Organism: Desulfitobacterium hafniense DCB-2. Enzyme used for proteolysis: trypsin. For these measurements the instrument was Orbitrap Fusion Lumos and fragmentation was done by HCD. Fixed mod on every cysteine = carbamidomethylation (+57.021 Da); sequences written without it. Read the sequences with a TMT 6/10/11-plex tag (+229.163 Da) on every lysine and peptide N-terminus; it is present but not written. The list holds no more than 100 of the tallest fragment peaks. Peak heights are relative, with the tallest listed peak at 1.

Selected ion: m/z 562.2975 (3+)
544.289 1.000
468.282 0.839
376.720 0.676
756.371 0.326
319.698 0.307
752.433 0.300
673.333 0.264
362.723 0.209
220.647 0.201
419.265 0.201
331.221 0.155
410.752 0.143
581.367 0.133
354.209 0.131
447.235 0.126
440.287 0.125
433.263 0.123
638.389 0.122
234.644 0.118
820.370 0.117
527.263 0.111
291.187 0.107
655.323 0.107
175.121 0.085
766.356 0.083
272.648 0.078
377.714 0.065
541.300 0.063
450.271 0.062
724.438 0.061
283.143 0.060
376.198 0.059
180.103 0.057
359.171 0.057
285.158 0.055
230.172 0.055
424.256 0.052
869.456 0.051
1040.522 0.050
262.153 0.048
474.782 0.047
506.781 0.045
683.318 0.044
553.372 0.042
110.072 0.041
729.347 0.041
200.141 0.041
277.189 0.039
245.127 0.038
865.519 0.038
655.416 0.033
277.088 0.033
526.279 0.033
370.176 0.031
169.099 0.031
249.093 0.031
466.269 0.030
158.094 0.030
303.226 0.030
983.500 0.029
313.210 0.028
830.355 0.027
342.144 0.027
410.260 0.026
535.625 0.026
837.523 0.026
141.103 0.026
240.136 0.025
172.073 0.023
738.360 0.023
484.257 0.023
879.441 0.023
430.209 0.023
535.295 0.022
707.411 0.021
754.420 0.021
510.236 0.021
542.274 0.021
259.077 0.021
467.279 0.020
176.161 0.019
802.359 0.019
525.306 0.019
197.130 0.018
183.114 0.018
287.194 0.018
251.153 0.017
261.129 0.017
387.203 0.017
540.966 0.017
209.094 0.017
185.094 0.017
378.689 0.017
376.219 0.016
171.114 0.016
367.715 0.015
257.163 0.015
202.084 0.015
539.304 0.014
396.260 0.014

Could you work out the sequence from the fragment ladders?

Precursor: m/z 562.2975; charge: 3+; neutral mass: 1683.871 Da.

y ladder (C-terminus first), start = water + proton (19.018):
y1 175.121: +156.103 = R
y2 262.153: +87.032 = S
y3 376.198: +114.045 = N
y4 447.235: +71.037 = A
y5 544.289: +97.054 = P
y6 673.333: +129.044 = E
y7 820.370: +147.037 = M(+15.99)
From the last y ion to the whole peptide (MH+): 864.51 = a stretch that the mass alone does not identify

b series, N-terminal end first, starting from the mass of a proton (1.007):
b1 331.221: +330.214 = T with the terminal +229.16
b2 468.282: +137.061 = H
b3 581.367: +113.085 = L/I
b4 638.389: +57.022 = G
b5 752.433: +114.044 = N
b6 865.519: +113.086 = L/I

With a calculated mass of 1683.857 Da, THLGNIM[Oxidation]EPANSR is the matched peptide. Note that the steps do not separate L from I.

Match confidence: near certain, 99%
Fragment annotation:
* 110.07 = imm H
* 141.10 = PA-CO internal
* 158.09 = y1-NH3
* 169.10 = PA internal
* 171.11 = LG internal
* 172.07 = GN internal
* 175.12 = y1
* 202.08 = NS internal
* 230.17 = intact tag
* 234.64 = b2++
* 245.13 = y2-NH3
* 249.09 = M[Oxidation]E-CO internal
* 251.15 = HL internal
* 259.08 = M[Oxidation]E-H2O internal
* 261.13 = IM[Oxidation] internal
* 262.15 = y2
* 272.65 = y5++
* 277.09 = M[Oxidation]E internal
* 283.14 = PAN internal
* 285.16 = LGN internal
* 291.19 = b3++
* 303.23 = a1
* 319.70 = b4++
* 331.22 = b1
* 359.17 = y3-NH3
* 367.72 = b5-H2O++
* 370.18 = PANS internal
* 376.20 = y3
* 376.72 = b5++
* 424.26 = b6-H2O++
* 430.21 = y4-NH3
* 433.26 = b6++
* 440.29 = a2
* 447.24 = y4
* 450.27 = b2-H2O
* 468.28 = b2
* 506.78 = b7++
* 526.28 = y5-H2O
* 527.26 = y5-NH3
* 540.97 = precursor-CH4SO+++
* 544.29 = y5
* 553.37 = a3
* 581.37 = b3
* 638.39 = b4
* 655.32 = y6-H2O
* 673.33 = y6
* 724.44 = a5
* 752.43 = b5
* 756.37 = y7-CH4SO
* 802.36 = y7-H2O
* 820.37 = y7
* 837.52 = a6
* 865.52 = b6
* 869.46 = y8-CH4SO
* 983.50 = y9-CH4SO
* 1040.52 = y10-CH4SO